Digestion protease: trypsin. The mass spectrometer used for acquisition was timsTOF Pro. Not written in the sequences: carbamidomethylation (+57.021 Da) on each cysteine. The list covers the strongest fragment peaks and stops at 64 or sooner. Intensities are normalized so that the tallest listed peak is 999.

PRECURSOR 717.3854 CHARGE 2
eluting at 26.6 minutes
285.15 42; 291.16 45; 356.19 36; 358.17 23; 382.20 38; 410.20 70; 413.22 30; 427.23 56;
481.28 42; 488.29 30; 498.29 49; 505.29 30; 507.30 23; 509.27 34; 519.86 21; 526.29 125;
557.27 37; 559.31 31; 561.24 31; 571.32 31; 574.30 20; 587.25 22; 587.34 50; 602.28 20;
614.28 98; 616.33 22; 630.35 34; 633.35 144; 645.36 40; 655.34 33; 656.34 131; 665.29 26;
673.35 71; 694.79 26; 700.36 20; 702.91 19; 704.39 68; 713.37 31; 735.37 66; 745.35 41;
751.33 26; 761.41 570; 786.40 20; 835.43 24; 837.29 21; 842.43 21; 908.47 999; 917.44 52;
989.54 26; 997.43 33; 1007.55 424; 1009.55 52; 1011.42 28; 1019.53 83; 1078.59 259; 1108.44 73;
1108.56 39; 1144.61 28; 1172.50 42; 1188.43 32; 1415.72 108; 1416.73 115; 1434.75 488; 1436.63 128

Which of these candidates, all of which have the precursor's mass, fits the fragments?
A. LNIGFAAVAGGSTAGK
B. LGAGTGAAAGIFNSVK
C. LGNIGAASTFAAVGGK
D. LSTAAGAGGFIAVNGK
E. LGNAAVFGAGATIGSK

Chosen: E (LGNAAVFGAGATIGSK).

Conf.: high, 99%
Fragment ions:
b3 285.15
y3 291.16
b4 356.19
b5-17 410.20
b5 427.23
y5 505.29
b6-17 509.27
b6 526.29
y6-17 559.31
y7-17 616.33
y7 633.35
b7-18 655.34
b7-17 656.34
b7 673.35
y8 704.39
b8-17 713.37
y9 761.41
y10 908.47
y11-18 989.54
y11 1007.55
y12 1078.59